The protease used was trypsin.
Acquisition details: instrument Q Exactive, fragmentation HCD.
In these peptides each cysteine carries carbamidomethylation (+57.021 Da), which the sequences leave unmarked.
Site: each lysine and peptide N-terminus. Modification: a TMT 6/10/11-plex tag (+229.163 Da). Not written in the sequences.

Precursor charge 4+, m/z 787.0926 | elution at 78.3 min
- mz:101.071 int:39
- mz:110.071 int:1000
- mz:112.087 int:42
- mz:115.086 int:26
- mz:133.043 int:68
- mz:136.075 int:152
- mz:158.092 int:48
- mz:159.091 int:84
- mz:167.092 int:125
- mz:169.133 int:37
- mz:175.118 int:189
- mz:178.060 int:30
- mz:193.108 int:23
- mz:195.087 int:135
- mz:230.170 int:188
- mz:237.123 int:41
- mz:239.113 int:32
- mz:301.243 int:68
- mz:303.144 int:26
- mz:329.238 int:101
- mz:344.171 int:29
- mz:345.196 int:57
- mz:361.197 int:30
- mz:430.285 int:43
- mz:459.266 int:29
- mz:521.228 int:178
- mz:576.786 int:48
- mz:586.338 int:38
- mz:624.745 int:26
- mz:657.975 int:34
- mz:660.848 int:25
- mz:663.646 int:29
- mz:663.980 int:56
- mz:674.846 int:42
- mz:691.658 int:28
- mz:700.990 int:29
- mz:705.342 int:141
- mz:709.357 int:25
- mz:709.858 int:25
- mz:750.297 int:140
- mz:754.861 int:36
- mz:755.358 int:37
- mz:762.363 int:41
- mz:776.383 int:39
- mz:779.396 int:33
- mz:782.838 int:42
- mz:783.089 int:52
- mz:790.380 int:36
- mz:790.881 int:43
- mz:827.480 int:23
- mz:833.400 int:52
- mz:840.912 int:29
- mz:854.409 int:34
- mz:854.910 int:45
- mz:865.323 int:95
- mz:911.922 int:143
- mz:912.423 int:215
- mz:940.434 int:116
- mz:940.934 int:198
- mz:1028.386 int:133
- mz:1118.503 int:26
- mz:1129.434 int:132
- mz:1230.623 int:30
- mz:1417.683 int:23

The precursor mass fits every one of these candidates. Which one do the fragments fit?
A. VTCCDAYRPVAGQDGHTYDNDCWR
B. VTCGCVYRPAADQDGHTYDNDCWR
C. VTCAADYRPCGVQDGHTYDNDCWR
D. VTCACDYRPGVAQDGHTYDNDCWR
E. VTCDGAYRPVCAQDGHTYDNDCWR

Choice E, VTCDGAYRPVCAQDGHTYDNDCWR. b and y ions matched in the spectrum: 13 for A, 13 for B, 13 for C, 15 for D and 19 for E.

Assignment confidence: 99%
Explained peaks: 175.12: y1 | 361.20: y2 | 521.23: y3 | 750.30: y5 | 865.32: y6 | 1028.39: y7 | 1129.43: y8 | 329.24: b1 | 430.29: b2 | 705.34: b4 | 762.36: b5 | 833.40: b6 | 576.79: b8²⁺ | 674.85: b10²⁺ | 754.86: b11²⁺ | 790.38: b12²⁺ | 854.41: b13²⁺ | 911.92: b14²⁺ | 940.43: b15²⁺ | 158.09: y1-NH3 | 344.17: y2-NH3 | 624.75: y9-H2O²⁺ | 301.24: a1 | 782.84: precursor-NH3⁴⁺ | 167.09: internal GH-CO | 195.09: internal GH | 239.11: internal HT | 101.07: Q immonium | 110.07: H immonium | 112.09: R-NH3 immonium | 133.04: C(cam) immonium | 136.08: Y immonium | 159.09: W immonium | 230.17: whole tag | 755.36: b11²⁺ 13C | 783.09: precursor-NH3⁴⁺ 13C | 790.88: b12²⁺ 13C | 854.91: b13²⁺ 13C | 912.42: b14²⁺ 13C | 940.93: b15²⁺ 13C
Likely also present: DLQLQCEANVR, charge 2, m/z 787.91; its peaks: 459.27: y4 | 586.34: b3 | 827.48: b5 | 1230.62: y10